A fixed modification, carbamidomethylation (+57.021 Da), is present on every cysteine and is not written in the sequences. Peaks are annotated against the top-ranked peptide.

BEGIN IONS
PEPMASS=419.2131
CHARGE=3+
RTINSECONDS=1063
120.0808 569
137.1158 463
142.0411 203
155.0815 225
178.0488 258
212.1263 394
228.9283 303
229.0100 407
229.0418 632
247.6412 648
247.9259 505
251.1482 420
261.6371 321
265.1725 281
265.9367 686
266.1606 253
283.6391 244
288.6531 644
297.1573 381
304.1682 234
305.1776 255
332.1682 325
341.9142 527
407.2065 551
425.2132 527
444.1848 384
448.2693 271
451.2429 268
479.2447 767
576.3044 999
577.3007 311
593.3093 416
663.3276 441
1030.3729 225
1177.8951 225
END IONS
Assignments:
- 576.3044: y6+
- 479.2447: y5+
- 288.6531: y6++
- 407.2065: b4-H2O+
- 425.2132: b4+
- 663.3276: y7+
- 251.1482: b2+
- 593.3093: b6+
- 297.1573: b6++
- 332.1682: y7++
- 261.6371: b5++
- 305.1776: y3+
Ranking:
#1 LHSSPASPSSASK - 0.99
Matched intensity: 42%; Cleavages seen: 7 of 12; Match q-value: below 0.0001; Protein: Protein bassoon (BSN, Q9UPA5); Location: 1356-1368

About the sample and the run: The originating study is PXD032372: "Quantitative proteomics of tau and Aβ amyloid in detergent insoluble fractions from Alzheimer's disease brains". The biological source of the sample is Homo sapiens. Recorded for this sample: material: frontal cortex; clinical group: Alzheimer's disease. Proteins were cut into peptides with trypsin. Peptides were fragmented with HCD and the spectra were recorded on Orbitrap Eclipse.